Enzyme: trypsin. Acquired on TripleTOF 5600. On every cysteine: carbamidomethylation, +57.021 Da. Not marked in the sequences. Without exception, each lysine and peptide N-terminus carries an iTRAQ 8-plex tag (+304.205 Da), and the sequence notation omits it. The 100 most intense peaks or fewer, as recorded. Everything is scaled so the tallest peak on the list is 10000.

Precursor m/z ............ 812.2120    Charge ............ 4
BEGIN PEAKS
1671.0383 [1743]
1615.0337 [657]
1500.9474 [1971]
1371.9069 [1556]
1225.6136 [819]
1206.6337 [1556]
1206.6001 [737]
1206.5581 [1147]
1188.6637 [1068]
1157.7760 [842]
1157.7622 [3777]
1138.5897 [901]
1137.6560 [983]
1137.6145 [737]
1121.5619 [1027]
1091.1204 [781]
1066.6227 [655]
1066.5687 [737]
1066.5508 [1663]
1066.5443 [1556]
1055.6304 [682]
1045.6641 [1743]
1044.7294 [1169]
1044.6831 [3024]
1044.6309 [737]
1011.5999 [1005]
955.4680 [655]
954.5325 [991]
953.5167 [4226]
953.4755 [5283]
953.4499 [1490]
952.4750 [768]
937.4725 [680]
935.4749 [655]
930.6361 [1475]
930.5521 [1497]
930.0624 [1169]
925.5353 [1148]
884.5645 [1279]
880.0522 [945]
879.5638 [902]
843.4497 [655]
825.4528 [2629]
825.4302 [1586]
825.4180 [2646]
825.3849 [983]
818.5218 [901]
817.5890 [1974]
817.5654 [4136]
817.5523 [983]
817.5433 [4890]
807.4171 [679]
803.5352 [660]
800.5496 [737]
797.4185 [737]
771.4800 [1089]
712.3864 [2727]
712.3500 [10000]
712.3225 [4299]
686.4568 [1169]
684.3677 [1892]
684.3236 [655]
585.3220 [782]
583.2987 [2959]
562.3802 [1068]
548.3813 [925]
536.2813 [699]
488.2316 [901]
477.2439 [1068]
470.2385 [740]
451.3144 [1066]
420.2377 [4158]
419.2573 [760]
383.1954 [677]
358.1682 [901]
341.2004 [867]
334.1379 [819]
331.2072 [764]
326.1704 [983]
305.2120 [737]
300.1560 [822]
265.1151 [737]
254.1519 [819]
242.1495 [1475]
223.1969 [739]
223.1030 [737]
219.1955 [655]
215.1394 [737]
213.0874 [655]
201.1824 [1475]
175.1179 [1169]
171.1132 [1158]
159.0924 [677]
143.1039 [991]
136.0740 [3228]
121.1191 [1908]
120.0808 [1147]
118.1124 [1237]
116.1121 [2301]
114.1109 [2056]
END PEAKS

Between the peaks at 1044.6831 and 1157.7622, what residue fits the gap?
The gap is 113.0791, which matches leucine or isoleucine (L/I), residue mass 113.0841.

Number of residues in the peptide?
Its length is 23 residues.

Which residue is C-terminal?
That is arginine (R).

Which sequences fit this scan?
* DYELQLASYTSGLETLLNIPIKR	0.99

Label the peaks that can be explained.
114.1109: reporter, 116.1121: reporter, 118.1124: reporter, 121.1191: reporter, 136.0740: immonium Y, 175.1179: y1, 300.1560: internal GLE, 305.2120: whole tag, 420.2377: b1, 583.2987: b2, 686.4568: y9^2, 712.3500: b3, 807.4171: b4-H2O, 817.5523: y4, 825.4302: b4, 930.0624: y14^2, 930.6361: y5, 935.4749: b5-H2O, 953.4755: b5, 1011.5999: y15^2, 1044.6831: y6, 1066.5687: b6, 1137.6145: b7, 1157.7622: y7, 1206.6337: b8-H2O, 1371.9069: y9, 1500.9474: y10, 1671.0383: y12

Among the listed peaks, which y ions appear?
y1, y4, y5, y6, y7, y9, y10, y12, y14 and y15.

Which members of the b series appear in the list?
b1, b2, b3, b4, b5, b6 and b7.

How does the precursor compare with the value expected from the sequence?
The calculated m/z equals 812.2115; accordingly, the error equals +0.6 ppm.

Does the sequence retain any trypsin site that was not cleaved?
It contains 1, located after K22.